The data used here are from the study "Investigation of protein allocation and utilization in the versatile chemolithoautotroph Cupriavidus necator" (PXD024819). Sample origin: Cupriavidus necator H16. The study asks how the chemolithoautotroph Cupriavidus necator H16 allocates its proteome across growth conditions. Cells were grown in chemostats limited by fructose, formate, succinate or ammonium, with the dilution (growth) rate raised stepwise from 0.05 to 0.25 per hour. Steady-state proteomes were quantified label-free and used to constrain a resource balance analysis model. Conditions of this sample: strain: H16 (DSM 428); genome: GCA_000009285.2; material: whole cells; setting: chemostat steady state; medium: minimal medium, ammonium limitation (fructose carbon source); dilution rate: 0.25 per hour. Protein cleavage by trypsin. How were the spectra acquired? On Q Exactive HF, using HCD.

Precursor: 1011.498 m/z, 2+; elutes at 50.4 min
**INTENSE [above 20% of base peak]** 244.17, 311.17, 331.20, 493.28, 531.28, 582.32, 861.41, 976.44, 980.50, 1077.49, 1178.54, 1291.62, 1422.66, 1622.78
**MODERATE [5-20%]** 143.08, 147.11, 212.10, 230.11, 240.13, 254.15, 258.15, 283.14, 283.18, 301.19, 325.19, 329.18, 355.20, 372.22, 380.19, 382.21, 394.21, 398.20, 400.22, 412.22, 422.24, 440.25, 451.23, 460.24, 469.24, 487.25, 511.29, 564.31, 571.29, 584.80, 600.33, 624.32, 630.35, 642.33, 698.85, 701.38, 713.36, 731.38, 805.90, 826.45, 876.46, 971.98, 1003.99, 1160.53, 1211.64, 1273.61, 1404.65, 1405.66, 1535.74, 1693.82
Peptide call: AASVASLMLTTDC[Carbamidomethyl]AVAESPK
Match confidence: 99%
PTMs: carbamidomethylation on C13; Calculated mass: 2020.9809 Da; Explained intensity: 73%; Bond coverage: 18 of 19; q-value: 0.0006; Protein: Chaperonin GroEL (groEL, Q0KDR7); Measured neutral mass: 2020.981 Da; Order not fixed by the main ion series: none
Assignments: 143.08 = b2 | 147.11 = y1 | 212.10 = b3-H2O | 230.11 = b3 | 240.13 = ASV-H2O internal | 244.17 = y2 | 258.15 = ASV internal | 301.19 = a4 | 311.17 = b4-H2O | 329.18 = b4 | 331.20 = y3 | 372.22 = a5 | 382.21 = b5-H2O | 400.22 = b5 | 460.24 = y4 | 469.24 = b6-H2O | 487.25 = b6 | 531.28 = y5 | 582.32 = b7-H2O | 600.33 = b7 | 630.35 = y6 | 701.38 = y7 | 713.36 = b8-H2O | 731.38 = b8 | 826.45 = b9-H2O | 861.41 = y8 | 976.44 = y9 | 1077.49 = y10 | 1160.53 = y11-H2O | 1178.54 = y11 | 1273.61 = y12-H2O | 1291.62 = y12 | 1404.65 = y13-H2O | 1405.66 = y13-H2O 13C | 1422.66 = y13 | 1535.74 = y14 | 1622.78 = y15 | 1693.82 = y16